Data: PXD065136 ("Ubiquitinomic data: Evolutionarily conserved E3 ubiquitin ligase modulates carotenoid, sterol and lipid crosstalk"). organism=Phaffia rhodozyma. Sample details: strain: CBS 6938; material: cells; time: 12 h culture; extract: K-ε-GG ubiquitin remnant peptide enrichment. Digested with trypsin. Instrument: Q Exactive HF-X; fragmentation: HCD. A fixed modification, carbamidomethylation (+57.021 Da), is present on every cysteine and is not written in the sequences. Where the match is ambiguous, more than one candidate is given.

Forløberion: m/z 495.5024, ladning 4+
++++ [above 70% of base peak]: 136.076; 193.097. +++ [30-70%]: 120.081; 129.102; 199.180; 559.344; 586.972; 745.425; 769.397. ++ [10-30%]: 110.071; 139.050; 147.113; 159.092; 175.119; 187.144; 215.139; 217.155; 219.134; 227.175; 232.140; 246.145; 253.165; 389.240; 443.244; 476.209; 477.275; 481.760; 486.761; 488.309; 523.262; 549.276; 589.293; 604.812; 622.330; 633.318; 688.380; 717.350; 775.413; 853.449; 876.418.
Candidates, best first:
1. GYLRPETAQGHFVNFSR - fairly high, 90%
Molecular formula: C89H131N27O25 | Mass error: -0.2 ppm | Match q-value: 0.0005 | Organism: Phaffia rhodozyma | Measured neutral mass: 1977.980 Da
Ions assigned: 110.07: Imm-H, 120.08: Imm-F, 136.08: Imm-Y, 175.12: y1, 193.10: a2, 523.26: y4, 549.28: y14+++, 586.97: y15+++, 622.33: y5, 769.40: y6
Likely interfering peptide: SGTWAVLEK/2 at m/z 495.77, with 147.11: y1, 389.24: y3, 488.31: y4, 559.34: y5, 745.43: y6